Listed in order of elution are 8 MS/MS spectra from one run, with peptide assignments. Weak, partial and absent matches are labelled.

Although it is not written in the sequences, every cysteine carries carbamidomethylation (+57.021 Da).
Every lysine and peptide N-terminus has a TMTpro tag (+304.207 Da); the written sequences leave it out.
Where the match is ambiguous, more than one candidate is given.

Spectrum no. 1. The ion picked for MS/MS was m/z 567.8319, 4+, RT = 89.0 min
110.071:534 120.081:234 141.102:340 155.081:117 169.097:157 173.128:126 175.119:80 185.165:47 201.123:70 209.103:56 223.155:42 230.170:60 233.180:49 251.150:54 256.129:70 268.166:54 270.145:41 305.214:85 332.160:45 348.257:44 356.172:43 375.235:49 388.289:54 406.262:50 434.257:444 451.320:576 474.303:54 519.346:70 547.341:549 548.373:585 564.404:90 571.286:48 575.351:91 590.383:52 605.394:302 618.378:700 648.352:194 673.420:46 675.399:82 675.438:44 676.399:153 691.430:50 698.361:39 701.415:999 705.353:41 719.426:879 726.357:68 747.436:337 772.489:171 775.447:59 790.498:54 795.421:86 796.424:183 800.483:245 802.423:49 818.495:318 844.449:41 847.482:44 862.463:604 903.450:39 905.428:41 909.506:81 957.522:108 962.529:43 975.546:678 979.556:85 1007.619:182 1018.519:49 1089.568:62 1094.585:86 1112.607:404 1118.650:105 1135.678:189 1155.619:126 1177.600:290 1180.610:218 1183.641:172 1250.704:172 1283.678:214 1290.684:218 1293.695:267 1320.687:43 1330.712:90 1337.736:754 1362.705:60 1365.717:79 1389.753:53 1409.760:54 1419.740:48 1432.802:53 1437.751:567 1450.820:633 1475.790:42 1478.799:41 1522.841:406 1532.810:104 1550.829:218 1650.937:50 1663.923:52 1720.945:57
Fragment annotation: 451.320 y1 +K | 548.373 y2 +P | 605.394 y3 +G | 1250.704 y9 | 1337.736 y10 +S | 1450.820 y11 +L | 775.447 y12(2+) +V | 1650.937 y13 +T | 434.257 b1 +E | 547.341 b2 +L | 618.378 b3 +A | 719.426 b4 +T | 818.495 b5 +V | 1155.619 b8 +LSD[Cation:Na] | 1283.678 b9 +Q | 1437.751 b11 +PG | 1550.829 b12 +L | 1663.923 b13 +L | 1720.945 b14 +G | 1432.802 y11-H2O | 701.415 b4-H2O | 800.483 b5-H2O | 1419.740 b11-H2O | 406.262 a1 | 519.346 a2 | 590.383 a3 | 691.430 a4 | 790.498 a5 | 1409.760 a11 | 1522.841 a12 | 155.081 internal PG | 173.128 internal TV-CO | 201.123 internal TV | 268.166 internal PGL | 305.214 tag ion
Peptide: ELATVLSDQPGLLGPK + a sodium ion in place of a proton (+21.982 Da) (site open) (confidence 0.90)

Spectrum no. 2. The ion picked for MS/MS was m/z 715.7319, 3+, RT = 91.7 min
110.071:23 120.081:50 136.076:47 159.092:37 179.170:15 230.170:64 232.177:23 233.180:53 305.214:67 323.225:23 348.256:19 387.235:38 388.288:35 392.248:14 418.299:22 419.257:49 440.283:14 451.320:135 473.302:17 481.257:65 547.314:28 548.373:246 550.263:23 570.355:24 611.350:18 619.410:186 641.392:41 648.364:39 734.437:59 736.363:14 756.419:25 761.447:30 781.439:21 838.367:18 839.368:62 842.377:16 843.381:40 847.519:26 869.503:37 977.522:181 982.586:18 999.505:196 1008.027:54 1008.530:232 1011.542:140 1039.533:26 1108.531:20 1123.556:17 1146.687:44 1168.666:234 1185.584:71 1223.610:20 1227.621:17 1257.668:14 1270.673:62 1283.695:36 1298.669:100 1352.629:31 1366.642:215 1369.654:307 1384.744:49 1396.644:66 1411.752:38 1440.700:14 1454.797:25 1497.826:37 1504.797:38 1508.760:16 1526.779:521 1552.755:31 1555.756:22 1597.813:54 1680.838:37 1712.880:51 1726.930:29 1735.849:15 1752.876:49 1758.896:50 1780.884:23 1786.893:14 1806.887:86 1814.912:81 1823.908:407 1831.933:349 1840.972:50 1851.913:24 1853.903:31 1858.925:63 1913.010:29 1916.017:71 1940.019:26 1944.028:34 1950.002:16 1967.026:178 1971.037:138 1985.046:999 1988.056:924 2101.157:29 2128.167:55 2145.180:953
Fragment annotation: -
Peptide: unknown

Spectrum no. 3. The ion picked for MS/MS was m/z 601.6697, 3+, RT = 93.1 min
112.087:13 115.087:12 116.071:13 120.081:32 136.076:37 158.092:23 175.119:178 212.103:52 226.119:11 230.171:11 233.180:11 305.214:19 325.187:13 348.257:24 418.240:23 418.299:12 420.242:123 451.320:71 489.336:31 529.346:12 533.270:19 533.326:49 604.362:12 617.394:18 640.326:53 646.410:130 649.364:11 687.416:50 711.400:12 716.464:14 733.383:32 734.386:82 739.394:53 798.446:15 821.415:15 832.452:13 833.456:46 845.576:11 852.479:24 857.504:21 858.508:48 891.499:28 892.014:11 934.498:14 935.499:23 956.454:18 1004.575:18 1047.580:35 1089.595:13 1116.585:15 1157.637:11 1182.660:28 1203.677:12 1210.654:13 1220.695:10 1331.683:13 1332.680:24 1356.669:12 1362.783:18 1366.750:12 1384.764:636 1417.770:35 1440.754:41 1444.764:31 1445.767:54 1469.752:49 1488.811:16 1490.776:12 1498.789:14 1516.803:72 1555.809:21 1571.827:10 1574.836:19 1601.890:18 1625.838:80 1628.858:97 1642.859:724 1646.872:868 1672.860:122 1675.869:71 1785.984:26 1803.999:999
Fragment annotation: 175.119 y1 +R | 529.346 y5 | 687.416 y7 +SA | 1220.695 y12 | 420.242 b1 +D | 640.326 b3 +YG | 739.394 b4 +V | 852.479 b5 +L | 1116.585 b7 +LE[Cation:Na] | 1331.683 b10 +SAG | 1444.764 b11 +I | 158.092 y1-NH3 | 821.415 y8-NH3 | 934.498 y9-NH3 | 1047.580 y10-NH3 | 1203.677 y12-NH3 | 711.400 a4 | 112.087 immonium R-NH3 | 136.076 immonium Y | 305.214 tag ion | 1445.767 b11 isotope
Peptide: DYGVLLESAGIALR plus a sodium ion in place of a proton (+21.982 Da), site not determined (confidence 0.40)

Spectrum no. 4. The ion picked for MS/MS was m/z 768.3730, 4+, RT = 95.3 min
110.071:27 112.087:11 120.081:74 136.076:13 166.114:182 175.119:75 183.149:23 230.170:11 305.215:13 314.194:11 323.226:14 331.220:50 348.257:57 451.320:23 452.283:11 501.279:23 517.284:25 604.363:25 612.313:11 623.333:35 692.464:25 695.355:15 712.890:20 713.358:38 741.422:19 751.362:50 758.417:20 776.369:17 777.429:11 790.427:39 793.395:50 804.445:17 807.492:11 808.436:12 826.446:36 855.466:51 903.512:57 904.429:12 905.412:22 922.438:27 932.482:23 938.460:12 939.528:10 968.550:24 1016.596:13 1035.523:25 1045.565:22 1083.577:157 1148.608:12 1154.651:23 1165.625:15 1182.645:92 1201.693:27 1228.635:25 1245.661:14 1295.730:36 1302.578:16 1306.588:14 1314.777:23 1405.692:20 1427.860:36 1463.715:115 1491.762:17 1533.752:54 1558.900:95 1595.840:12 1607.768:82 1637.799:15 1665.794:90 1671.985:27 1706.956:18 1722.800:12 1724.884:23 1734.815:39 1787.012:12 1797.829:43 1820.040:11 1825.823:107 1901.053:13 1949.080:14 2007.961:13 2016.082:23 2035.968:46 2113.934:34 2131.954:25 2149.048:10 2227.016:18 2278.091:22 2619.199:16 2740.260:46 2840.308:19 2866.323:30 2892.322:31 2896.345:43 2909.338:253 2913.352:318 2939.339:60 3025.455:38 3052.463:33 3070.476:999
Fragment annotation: 175.119 y1 +R | 331.220 y2 +R | 166.114 y2(2+) | 517.284 y4 +AD | 793.395 y6 +FE | 922.438 y7 +E | 1035.523 y8 +L | 1148.608 y9 +I | 1245.661 y10 +P | 623.333 y10(2+) | 1405.692 y11 +C | 1607.768 y13 +AM | 2131.954 y19 | 2619.199 y23 | 452.283 b1 +F | 612.313 b2 +C | 713.358 b3 +T | 826.446 b4 +L | 939.528 b5 +L | 1463.715 b11 | 1665.794 b13 +AM | 1825.823 b14 +C | 2035.968 b16 +PI | 2149.048 b17 +L | 2278.091 b18 +E | 2740.260 b22 | 2896.345 b23 +R | 314.194 y2-NH3 | 776.369 y6-NH3 | 904.429 y7-H2O | 905.412 y7-NH3 | 1228.635 y10-NH3 | 2113.934 y19-H2O | 2227.016 y20-H2O | 695.355 b3-H2O | 808.436 b4-H2O | 1637.799 a13 | 1797.829 a14 | 2007.961 a16 | 3070.476 p | 112.087 immonium R-NH3 | 120.081 immonium F | 305.215 tag ion
Peptide: FCTLLGGTTADAMCPILEFEADRR + a sodium ion in place of a proton (+21.982 Da) (site open) (confidence 0.90)

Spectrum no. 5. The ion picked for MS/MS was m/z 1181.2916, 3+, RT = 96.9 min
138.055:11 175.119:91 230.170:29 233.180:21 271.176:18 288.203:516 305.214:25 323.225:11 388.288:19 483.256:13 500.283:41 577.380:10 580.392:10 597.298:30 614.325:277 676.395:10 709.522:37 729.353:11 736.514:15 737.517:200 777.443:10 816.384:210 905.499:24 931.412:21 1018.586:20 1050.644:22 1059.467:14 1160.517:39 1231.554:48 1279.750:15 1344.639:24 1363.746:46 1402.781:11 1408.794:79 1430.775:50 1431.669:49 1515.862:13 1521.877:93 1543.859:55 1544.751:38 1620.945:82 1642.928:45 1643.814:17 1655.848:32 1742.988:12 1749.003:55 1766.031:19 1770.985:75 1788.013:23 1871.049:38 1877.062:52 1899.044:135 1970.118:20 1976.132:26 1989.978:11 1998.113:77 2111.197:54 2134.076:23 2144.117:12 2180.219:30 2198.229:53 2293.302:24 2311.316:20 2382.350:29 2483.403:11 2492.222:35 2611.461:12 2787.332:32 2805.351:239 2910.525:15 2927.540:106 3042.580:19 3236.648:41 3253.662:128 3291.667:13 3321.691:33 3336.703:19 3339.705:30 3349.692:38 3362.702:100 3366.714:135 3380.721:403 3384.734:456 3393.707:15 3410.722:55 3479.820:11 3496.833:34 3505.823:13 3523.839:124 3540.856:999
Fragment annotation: 175.119 y1 +R | 288.203 y2 +L | 500.283 y4 +PD | 614.325 y5 +N | 729.353 y6 +D | 816.384 y7 +S | 931.412 y8 +D | 1059.467 y9 +Q | 1160.517 y10 +T | 1231.554 y11 +A | 1344.639 y12 +L | 1431.669 y13 +S | 1544.751 y14 +L | 1643.814 y15 +V | 2492.222 y22 | 2805.351 y25 +PSE | 737.517 b1 +K | 1050.644 b4 +PSE | 1279.750 b6 +TQ | 1430.775 b7 +E[Cation:Na] | 1543.859 b8 +L | 1642.928 b9 +V | 1770.985 b10 +Q | 1899.044 b11 +Q | 1998.113 b12 +V | 2111.197 b13 +L | 2198.229 b14 +S | 2311.316 b15 +L | 2382.350 b16 +A | 2483.403 b17 +T | 2611.461 b18 +Q | 1363.746 b19(2+) +D | 3042.580 b22 +SDN | 271.176 y2-NH3 | 483.256 y4-NH3 | 597.298 y5-NH3 | 2787.332 y25-H2O | 2180.219 b14-H2O | 2293.302 b15-H2O | 2910.525 b21-H2O | 3236.648 b24-H2O | 709.522 a1 | 1402.781 a7 | 1515.862 a8 | 1742.988 a10 | 1871.049 a11 | 1970.118 a12 | 305.214 tag ion
Peptide: KPSETQELVQQVLSLATQDSDNPDLR with a sodium ion in place of a proton (+21.982 Da) (unlocalised) (confidence 0.90)

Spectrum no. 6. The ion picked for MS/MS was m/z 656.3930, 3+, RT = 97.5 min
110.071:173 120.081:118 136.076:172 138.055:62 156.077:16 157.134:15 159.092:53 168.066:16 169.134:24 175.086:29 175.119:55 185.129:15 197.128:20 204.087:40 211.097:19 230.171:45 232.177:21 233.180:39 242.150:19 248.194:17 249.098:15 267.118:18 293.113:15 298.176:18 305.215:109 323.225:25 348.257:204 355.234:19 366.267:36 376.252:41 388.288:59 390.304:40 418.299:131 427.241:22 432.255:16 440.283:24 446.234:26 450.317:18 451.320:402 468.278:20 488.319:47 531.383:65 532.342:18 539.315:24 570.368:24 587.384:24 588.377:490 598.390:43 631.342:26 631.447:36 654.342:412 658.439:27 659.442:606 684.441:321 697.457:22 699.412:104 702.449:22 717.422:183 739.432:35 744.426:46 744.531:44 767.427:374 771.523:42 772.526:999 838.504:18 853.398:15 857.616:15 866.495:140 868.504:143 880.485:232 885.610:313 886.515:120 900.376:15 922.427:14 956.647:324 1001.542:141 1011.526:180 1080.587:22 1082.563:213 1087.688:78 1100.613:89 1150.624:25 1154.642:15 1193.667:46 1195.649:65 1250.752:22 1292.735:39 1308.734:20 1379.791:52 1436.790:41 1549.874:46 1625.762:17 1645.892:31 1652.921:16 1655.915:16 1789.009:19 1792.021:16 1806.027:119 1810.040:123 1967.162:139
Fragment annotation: 451.320 y1 +K | 588.377 y2 +H | 717.422 y3 +E | 880.485 y4 +Y | 1011.526 y5 +M | 1082.563 y6 +A | 1195.649 y7 +I | 1308.734 y8 +L | 1436.790 y10 +GA | 1549.874 y11 +L | 418.299 b1 +I | 531.383 b2 +L | 659.442 b4 +GA | 772.526 b5 +L | 885.610 b6 +I | 956.647 b7 +A | 1087.688 b8 +M | 1250.752 b9 +Y | 1379.791 b10 +E | 570.368 y2-H2O | 699.412 y3-H2O | 390.304 a1 | 631.447 a4 | 744.531 a5 | 857.616 a6 | 1967.162 p | 157.134 internal AL-CO | 185.129 internal AL | 242.150 internal LGA | 293.113 internal YE | 355.234 internal LGAL | 110.071 immonium H | 136.076 immonium Y | 305.215 tag ion
Peptide: ILGALIAMYEHK (confidence 0.99)
Explained intensity: 59% | Peptide ends: one end was not made by the enzyme

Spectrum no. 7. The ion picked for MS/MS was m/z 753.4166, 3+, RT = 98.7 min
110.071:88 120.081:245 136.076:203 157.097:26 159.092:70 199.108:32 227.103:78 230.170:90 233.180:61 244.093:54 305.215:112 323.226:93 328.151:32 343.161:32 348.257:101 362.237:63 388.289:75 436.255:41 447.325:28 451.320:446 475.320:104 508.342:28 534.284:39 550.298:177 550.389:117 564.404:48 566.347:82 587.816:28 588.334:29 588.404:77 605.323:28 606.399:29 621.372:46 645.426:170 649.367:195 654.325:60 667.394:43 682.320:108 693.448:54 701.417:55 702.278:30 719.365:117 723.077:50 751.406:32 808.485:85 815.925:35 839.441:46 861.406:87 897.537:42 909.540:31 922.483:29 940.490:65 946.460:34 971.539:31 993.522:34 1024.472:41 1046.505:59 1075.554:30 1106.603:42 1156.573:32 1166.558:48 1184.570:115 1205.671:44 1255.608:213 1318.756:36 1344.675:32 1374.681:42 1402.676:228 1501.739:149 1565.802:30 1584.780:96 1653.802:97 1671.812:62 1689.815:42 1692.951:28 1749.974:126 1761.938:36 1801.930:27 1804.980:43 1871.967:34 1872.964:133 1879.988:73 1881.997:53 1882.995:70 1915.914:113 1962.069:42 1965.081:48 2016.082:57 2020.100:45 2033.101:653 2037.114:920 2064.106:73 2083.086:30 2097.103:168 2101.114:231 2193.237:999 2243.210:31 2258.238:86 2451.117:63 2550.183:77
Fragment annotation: 451.320 y1 +K | 564.404 y2 +I | 693.448 y3 +E | 993.522 y5 +YD[Cation:Na] | 1106.603 y6 +L | 1205.671 y7 +V | 1318.756 y8 +L | 1692.951 y12 | 1749.974 y13 +G | 362.237 b1 +G | 940.490 b7 | 1565.802 b12 | 1879.988 y14-NH3 | 922.483 b7-H2O | 2258.238 p | 120.081 immonium F | 136.076 immonium Y | 305.215 tag ion
Peptide: GM[Oxidation]GGAFVLVLYDEIK + a sodium ion in place of a proton (+21.982 Da) (site open) (confidence 0.75)

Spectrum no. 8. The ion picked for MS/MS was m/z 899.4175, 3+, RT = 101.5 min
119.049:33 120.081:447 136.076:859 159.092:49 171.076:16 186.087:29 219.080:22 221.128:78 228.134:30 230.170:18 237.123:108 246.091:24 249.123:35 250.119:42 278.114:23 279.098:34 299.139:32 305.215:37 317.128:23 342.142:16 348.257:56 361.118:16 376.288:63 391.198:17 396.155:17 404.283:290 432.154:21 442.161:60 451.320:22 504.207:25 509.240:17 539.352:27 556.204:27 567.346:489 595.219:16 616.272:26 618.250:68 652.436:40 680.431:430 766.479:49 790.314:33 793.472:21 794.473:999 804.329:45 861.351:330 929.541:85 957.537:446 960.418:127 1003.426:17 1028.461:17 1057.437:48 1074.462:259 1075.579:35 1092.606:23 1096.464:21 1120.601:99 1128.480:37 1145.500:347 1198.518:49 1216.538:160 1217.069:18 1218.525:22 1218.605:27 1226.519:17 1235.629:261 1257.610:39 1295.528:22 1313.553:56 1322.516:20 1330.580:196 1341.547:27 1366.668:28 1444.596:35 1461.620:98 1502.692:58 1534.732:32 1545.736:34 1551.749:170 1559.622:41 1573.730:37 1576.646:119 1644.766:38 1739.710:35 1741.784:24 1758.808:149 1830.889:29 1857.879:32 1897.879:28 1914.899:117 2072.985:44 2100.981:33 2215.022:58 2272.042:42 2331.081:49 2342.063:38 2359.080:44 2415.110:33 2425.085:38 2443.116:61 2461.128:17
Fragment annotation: -
Peptide: not identified

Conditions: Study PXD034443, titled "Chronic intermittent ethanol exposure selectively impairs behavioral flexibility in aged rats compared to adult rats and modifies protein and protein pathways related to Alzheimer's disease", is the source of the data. Sample source (organism): Rattus norvegicus. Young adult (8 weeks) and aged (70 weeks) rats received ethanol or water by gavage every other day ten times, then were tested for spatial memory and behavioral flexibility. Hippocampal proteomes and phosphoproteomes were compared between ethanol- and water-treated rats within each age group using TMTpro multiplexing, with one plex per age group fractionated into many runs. Conditions of this sample: material: hippocampus; time: aged (70 weeks old at start); tmt mix: ethanol gavage and water gavage rats; fraction: 8. Protein cleavage by trypsin. Instrument used: Q Exactive HF.